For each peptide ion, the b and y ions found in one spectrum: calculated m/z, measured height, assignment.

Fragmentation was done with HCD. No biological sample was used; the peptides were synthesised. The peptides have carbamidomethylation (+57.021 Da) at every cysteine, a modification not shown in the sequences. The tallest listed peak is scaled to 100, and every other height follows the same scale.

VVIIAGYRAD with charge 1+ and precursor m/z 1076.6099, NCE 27
199.144 9 b(2)
312.228 16 b(3)
425.312 17 b(4)
496.349 20 b(5)
553.371 11 b(6)
581.268 13 y(5)
652.305 9 y(6)
716.434 18 b(7)
872.535 61 b(8)
943.572 100 b(9)

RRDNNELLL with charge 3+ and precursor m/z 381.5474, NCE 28
132.102 23 y(1)
214.622 2 b(3)²⁺
245.186 3 y(2)
271.643 1 b(4)²⁺
313.210 1 b(2)
328.665 7 b(5)²⁺
393.186 100 b(6)²⁺
428.236 2 b(3)
449.728 61 b(7)²⁺
506.270 19 b(8)²⁺
656.322 1 b(5)
785.365 2 b(6)
898.449 2 b(7)

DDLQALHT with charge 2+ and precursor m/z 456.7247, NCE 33
120.066 17 y(1)
221.126 1 y(4)²⁺
231.061 79 b(2)
257.124 100 y(2)
341.698 9 y(6)²⁺
344.145 12 b(3)
370.208 23 y(3)
399.211 1 y(7)²⁺
441.246 65 y(4)
472.204 2 b(4)
543.241 3 b(5)
569.304 39 y(5)
682.388 28 y(6)
797.415 8 y(7)

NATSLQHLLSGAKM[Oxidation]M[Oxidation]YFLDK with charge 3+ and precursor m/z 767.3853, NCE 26
147.113 17 y(1)
186.087 49 b(2)
262.140 17 y(2)
287.135 14 b(3)
375.224 4 y(3)
618.294 9 y(10)²⁺
661.810 9 y(11)²⁺
718.352 30 y(12)²⁺
843.423 34 y(14)²⁺
907.452 36 y(15)²⁺
963.994 26 y(16)²⁺
979.426 5 y(7)
1007.510 66 y(17)²⁺
1058.034 100 y(18)²⁺
1077.522 17 b(19)²⁺
1093.553 8 y(19)²⁺

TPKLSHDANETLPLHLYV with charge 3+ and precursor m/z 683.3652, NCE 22
118.086 3 y(1)
281.150 31 y(2)
371.218 5 y(6)²⁺
390.206 18 b(7)²⁺
394.234 3 y(3)
425.725 35 b(8)²⁺
482.746 23 b(9)²⁺
531.293 7 y(4)
547.267 64 b(10)²⁺
597.791 51 b(11)²⁺
635.346 18 y(11)²⁺
654.333 100 b(12)²⁺
702.859 5 b(13)²⁺
741.429 77 y(6)
759.402 16 b(14)²⁺
827.931 33 b(15)²⁺
854.513 27 y(7)
884.473 44 b(16)²⁺
925.494 6 y(16)²⁺
955.561 31 y(8)
966.005 13 b(17)²⁺
1198.647 14 y(10)

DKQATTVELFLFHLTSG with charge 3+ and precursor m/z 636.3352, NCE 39
163.071 100 y(2)
244.129 34 b(2)
372.188 36 b(3)
443.225 37 b(4)
514.262 72 y(5)
544.273 24 b(5)
645.320 56 b(6)
661.330 43 y(6)
744.389 40 b(7)
774.414 31 y(7)
873.431 59 b(8)
921.483 25 y(8)
986.515 19 b(9)

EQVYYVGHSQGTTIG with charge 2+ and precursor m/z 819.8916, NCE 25
189.123 39 y(2)
258.108 100 b(2)
290.171 24 y(3)
357.177 63 b(3)
391.219 6 y(4)
448.240 6 y(5)
520.240 21 b(4)
576.299 4 y(6)
624.786 8 b(11)²⁺
663.331 5 y(7)
675.310 13 b(12)²⁺
683.304 19 b(5)
725.833 24 b(13)²⁺
782.372 31 b(6)
782.376 31 b(14)²⁺
800.390 6 y(8)
839.393 7 b(7)
857.411 46 y(9)
956.480 40 y(10)
976.452 9 b(8)
1063.484 7 b(9)
1119.543 50 y(11)
1191.543 19 b(10)
1248.564 12 b(11)
1282.606 65 y(12)
1349.612 25 b(12)
1381.675 28 y(13)
1450.660 16 b(13)

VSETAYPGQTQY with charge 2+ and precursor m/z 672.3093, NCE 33
182.081 23 y(1)
187.108 8 b(2)
310.140 7 y(2)
316.150 6 b(3)
411.187 9 y(3)
417.198 6 b(4)
488.235 10 b(5)
539.246 2 y(4)
651.298 9 b(6)
693.320 100 y(6)
856.384 15 y(7)
933.431 2 b(9)